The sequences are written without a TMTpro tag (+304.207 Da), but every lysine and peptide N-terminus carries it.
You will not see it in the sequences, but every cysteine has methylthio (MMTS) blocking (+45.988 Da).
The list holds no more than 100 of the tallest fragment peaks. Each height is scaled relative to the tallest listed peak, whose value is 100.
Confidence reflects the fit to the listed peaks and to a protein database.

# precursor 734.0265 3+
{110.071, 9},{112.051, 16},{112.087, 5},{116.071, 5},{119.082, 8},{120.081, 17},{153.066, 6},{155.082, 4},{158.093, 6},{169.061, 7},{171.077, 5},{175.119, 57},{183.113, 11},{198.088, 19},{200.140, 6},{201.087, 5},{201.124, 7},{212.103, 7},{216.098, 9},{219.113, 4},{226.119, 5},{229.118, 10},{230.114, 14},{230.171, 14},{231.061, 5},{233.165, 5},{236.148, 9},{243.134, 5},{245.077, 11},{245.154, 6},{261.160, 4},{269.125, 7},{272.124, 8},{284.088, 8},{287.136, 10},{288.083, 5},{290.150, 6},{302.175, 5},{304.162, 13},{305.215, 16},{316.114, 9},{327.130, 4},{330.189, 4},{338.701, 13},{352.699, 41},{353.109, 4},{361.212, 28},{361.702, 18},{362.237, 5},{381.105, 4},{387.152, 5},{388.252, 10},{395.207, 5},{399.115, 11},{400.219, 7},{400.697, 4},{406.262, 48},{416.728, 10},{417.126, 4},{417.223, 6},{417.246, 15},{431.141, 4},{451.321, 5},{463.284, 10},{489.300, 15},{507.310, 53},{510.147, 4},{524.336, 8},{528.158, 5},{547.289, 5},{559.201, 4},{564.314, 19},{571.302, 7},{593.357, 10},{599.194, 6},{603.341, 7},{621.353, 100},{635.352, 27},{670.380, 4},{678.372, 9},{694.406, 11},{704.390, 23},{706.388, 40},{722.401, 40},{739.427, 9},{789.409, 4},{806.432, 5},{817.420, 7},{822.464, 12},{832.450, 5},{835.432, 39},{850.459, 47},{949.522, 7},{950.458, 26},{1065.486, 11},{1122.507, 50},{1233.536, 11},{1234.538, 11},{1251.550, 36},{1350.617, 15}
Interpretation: TTNTQVEGDDEAAFLER (confidence 0.99)
Molecular formula: C86[13C]7H147N23[15N]2O36; Calculated monoisotopic mass: 2199.0616 Da; Error: -1.8 ppm; Bonds covered: 16 of 16; Source protein: Caldesmon (CALD1, Q05682); Species: Homo sapiens; Neutral mass: 2199.058 Da; Specificity: one end was not made by the enzyme; Order taken from the database: none
Annotated peaks:
m/z 175.119: y1
m/z 304.162: y2
m/z 417.246: y3
m/z 564.314: y4
m/z 635.352: y5
m/z 706.388: y6
m/z 835.432: y7
m/z 950.458: y8
m/z 1065.486: y9
m/z 1122.507: y10
m/z 1251.550: y11
m/z 1350.617: y12
m/z 406.262: b1
m/z 507.310: b2
m/z 621.353: b3
m/z 722.401: b4
m/z 850.459: b5
m/z 949.522: b6
m/z 158.093: y1-17
m/z 287.136: y2-17
m/z 400.219: y3-17
m/z 547.289: y4-17
m/z 817.420: y7-18
m/z 1233.536: y11-18
m/z 489.300: b2-18
m/z 603.341: b3-18
m/z 704.390: b4-18
m/z 832.450: b5-18
m/z 593.357: a3
m/z 694.406: a4
m/z 822.464: a5
m/z 198.088: internal TN-18
m/z 201.087: internal EA
m/z 201.124: internal VE-28
m/z 212.103: internal TQ-18
m/z 216.098: internal TN
m/z 219.113: internal AF
m/z 229.118: internal VE
m/z 230.114: internal TQ
m/z 231.061: internal DD
m/z 233.165: internal FL-28
m/z 243.134: internal LE
m/z 245.077: internal DE
m/z 261.160: internal FL
m/z 272.124: internal EAA
m/z 288.083: internal GDD
m/z 290.150: internal AAF
m/z 316.114: internal DEA
m/z 387.152: internal DEAA
m/z 417.126: internal EGDD
m/z 431.141: internal DDEA
m/z 112.087: R-17 immonium
m/z 120.081: F immonium
m/z 305.215: tag ion
m/z 1234.538: y11-18+i

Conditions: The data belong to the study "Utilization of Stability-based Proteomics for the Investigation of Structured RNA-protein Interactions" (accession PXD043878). The biological material was derived from Homo sapiens. Sample details: strain: LNCaP; material: nuclear lysate. Proteolytic enzyme: trypsin. Spectra were recorded on Orbitrap Exploris 480 using HCD fragmentation.